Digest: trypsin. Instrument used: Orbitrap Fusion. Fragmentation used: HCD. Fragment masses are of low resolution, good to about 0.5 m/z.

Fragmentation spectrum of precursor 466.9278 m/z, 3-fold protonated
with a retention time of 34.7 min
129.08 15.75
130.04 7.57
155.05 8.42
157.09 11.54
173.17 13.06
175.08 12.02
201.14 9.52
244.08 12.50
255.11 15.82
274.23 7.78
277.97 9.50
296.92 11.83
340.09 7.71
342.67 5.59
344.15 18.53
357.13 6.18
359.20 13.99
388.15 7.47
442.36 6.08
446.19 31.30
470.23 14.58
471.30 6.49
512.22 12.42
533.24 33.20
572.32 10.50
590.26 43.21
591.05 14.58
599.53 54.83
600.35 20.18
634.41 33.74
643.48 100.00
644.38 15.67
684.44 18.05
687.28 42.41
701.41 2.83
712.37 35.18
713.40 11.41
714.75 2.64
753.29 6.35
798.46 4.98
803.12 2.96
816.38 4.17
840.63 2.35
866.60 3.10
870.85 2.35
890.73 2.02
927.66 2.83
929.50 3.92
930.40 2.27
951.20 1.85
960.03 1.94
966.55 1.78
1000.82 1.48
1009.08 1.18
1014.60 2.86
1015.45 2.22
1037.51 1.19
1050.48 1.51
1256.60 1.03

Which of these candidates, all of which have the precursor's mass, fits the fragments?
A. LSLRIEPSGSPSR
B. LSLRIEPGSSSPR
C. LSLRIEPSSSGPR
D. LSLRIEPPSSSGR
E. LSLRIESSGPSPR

B, i.e. LSLRIEPGSSSPR.

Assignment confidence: confident
Identified fragments:
175.08	y1+ +R
359.20	y3+ +SP
446.19	y4+ +S
533.24	y5+ +S
590.26	y6+ +G
687.28	y7+ +P
344.15	y7++
816.38	y8+ +E
929.50	y9+ +I
599.53	y11++ +LR
643.48	y12++ +S
201.14	b2+ +LS
470.23	b4+ +LR
712.37	b6+ +IE
866.60	b8+ +PG
157.09	y1-H2O+
255.11	y2-NH3+
634.41	y12-H2O++
173.17	a2+
442.36	a4+
684.44	a6+
512.22	b10-NH3++ or b10-H2O++
713.40	b6+ iso1
930.40	y9+ iso1